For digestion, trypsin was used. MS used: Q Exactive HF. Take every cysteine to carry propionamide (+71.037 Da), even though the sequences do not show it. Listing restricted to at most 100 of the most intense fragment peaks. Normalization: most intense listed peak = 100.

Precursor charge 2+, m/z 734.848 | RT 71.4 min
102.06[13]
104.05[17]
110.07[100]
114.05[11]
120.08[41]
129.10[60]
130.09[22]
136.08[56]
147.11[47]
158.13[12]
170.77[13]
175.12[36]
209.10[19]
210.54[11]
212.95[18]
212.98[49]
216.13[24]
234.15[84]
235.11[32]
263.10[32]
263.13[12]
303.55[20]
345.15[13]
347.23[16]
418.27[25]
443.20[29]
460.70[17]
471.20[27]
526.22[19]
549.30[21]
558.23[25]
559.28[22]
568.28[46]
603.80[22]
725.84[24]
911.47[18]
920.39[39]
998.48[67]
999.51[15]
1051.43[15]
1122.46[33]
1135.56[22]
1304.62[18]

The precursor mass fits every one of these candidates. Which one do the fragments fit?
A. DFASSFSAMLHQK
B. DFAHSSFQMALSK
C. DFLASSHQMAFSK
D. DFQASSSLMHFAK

Result: B, DFAHSSFQMALSK.

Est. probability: 99%
Ion assignments: imm(M) (104.05) | imm(H) (110.07) | imm(F) (120.08) | y1-H2O+ (129.10) | y1-NH3+ (130.09) | y1+ (147.11) | AH internal (209.10) | y2-H2O+ (216.13) | y2+ (234.15) | a2+ (235.11) | b2+ (263.10) | y3+ (347.23) | y4+ (418.27) | a4+ (443.20) | b8++ (460.70) | b4+ (471.20) | b9++ (526.22) | y5+ (549.30) | b5+ (558.23) | y10-H2O++ (559.28) | y10++ (568.28) | y11++ (603.80) | precursor-H2O++ (725.84) | y8+ (911.47) | b8+ (920.39) | y9+ (998.48) | b9+ (1051.43) | b10+ (1122.46) | y10+ (1135.56)